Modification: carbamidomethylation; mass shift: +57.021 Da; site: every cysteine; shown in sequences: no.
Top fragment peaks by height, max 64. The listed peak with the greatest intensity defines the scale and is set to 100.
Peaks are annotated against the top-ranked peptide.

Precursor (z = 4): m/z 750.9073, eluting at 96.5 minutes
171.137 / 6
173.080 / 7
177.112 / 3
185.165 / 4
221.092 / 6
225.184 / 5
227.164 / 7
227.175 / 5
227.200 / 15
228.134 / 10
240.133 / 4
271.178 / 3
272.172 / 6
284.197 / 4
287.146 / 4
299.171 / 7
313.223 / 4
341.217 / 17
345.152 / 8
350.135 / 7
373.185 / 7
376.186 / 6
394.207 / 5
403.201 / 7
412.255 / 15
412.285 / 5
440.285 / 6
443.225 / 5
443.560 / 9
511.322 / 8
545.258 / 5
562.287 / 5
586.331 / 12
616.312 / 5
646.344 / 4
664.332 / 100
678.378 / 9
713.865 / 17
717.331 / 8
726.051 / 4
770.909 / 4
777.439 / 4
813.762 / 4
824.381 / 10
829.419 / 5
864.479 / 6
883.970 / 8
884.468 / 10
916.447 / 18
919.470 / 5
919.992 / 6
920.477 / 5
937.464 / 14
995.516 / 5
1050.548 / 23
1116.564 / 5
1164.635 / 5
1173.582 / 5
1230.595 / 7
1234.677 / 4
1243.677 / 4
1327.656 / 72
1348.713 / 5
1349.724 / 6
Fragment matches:
y2+ +PR	272.172
y5+ +GEK	586.331
y7+ +QD	829.419
y8+ +S	916.447
y10+ +SI	1116.564
y11+ +G	1173.582
y12+ +G	1230.595
y13+ +P	1327.656
y13++	664.332
y13+++	443.225
y14++ +V	713.865
y18++	883.970
b2+ +YG	221.092
b3+ +E	350.135
b5+ +VL	562.287
b7+ +FD	824.381
b8+ +I	937.464
b9+ +L	1050.548
b11+ +IA	1234.677
b13+ +GG	1348.713
IL internal	227.175
GGL internal	228.134
GLL internal	284.197
IAGG internal	299.171
GGLL internal	341.217
LFD internal	376.186
y18++ 13C	884.468
b13+ 13C	1349.724
Best match: YGEVLFDILIAGGLLVPGGSISQDGEKPR (confidence 0.99)
Chemical formula: C136H218N34O42
Precursor error: +1.1 ppm
Share of listed intensity explained: 65%
Bonds covered: 17 of 28
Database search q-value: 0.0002
Source protein: Protein krasavietz (kra, Q9VNE2)
Protein positions: 65-93
Order not fixed by the main ion series: Y1-G2, V4-L5, F6-D7, I10-A11, S20-I21, Q23-D24, G25-K27, P28-R29

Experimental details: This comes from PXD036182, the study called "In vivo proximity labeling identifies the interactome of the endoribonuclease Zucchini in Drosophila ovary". Sample source (organism): Drosophila melanogaster. TurboID proximity labeling in Drosophila ovaries was used to map the proximal proteome of the piRNA biogenesis endoribonuclease Zucchini (Zuc). Biotinylated peptides from ovaries expressing Zuc-TurboID were compared with a control TurboID construct, here a nuclear export signal (NES) TurboID. The sample: material: ovary; extract: streptavidin-enriched biotinylated peptides. Peptides were produced with trypsin as the protease. Instrument: Orbitrap Eclipse; fragmentation: HCD.